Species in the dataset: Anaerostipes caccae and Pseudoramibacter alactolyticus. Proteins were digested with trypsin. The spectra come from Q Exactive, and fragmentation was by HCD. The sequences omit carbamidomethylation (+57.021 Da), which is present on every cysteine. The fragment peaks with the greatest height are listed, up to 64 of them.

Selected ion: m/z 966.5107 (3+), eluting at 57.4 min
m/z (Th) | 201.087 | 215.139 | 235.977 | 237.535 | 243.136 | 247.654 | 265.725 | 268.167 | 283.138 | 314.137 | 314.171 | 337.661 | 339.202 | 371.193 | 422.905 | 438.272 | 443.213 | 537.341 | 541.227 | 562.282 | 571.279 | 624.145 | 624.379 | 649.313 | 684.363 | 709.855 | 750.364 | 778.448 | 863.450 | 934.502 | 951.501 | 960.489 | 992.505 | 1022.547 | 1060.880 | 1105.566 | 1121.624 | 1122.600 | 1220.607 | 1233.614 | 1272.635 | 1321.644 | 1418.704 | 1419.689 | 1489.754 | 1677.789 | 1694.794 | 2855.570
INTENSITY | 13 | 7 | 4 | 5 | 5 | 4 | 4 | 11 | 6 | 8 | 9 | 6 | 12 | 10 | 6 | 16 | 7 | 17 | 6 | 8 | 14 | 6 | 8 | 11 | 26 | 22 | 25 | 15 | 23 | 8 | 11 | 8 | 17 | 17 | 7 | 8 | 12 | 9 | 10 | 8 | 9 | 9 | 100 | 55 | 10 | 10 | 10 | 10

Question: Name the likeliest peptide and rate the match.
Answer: AELEQIPGLAVVSTAPTDIEITSSEAQK
Confidence: 99%

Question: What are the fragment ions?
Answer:
201.087 → b2
215.139 → internal IT
243.136 → internal EL
268.167 → internal IPG
314.137 → internal PTD
314.171 → b3
339.202 → internal QIP
371.193 → internal LEQ
438.272 → internal PGLAV
443.213 → b4
537.341 → internal PGLAVV
562.282 → y5
571.279 → b5
649.313 → y6
684.363 → b6
709.855 → y13²⁺
750.364 → y7
863.450 → y8
934.502 → b9-NH3
951.501 → b9
960.489 → prec-H2O³⁺
992.505 → y9
1022.547 → b10
1105.566 → y10
1121.624 → b11
1220.607 → y11
1321.644 → y12
1418.704 → y13
1489.754 → y14
1677.789 → y16

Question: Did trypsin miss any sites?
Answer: No site was missed.

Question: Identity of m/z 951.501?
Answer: It is b9 at m/z 951.501: the first 9 residues (AELEQIPGL), charge 1+.

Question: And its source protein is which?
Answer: Cof-like hydrolase (ANACAC_00388, B0MA15, Anaerostipes caccae), residues 186 to 213.

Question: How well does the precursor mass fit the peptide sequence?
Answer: The error is +6.4 ppm, given a calculated m/z of 966.5045.